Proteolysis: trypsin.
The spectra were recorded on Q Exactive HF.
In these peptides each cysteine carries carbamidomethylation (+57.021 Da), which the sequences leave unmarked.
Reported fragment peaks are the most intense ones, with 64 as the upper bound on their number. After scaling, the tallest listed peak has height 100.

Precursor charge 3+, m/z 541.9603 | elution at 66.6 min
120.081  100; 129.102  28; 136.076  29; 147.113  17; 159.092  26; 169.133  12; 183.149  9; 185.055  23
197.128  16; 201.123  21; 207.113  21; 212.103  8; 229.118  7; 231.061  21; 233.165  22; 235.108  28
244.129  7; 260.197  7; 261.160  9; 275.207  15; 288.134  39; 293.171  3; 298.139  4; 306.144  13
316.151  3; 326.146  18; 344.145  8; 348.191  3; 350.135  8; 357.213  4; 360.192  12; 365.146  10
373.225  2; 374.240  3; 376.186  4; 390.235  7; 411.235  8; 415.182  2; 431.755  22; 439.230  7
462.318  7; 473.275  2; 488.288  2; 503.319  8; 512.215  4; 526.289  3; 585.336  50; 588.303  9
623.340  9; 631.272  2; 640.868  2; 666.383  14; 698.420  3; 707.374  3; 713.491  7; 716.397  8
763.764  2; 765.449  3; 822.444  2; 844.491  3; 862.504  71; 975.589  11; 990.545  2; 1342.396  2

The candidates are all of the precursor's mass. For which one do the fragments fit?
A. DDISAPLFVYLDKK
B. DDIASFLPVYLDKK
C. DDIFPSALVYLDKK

DDIASFLPVYLDKK (B).

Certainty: almost certain
What each peak is: 147.113 y1 | 275.207 y2 | 390.235 y3 | 503.319 y4 | 666.383 y5 | 765.449 y6 | 862.504 y7 | 431.755 y7(2+) | 975.589 y8 | 640.868 y11(2+) | 231.061 b2 | 344.145 b3 | 415.182 b4 | 129.102 y1-18 | 844.491 y7-18 | 631.272 b6-18 | 316.151 a3 | 169.133 int. PV-28 | 197.128 int. PV | 201.123 int. DI-28 | 207.113 int. SF-28 | 229.118 int. DI | 233.165 int. FL-28 | 235.108 int. SF | 244.129 int. DK | 261.160 int. FL | 288.134 int. ASF-18 | 306.144 int. ASF | 348.191 int. SFL | 357.213 int. LDK | 360.192 int. PVY | 473.275 int. LPVY | 588.303 int. PVYLD | 716.397 int. PVYLDK | 120.081 imm(F) | 136.076 imm(Y)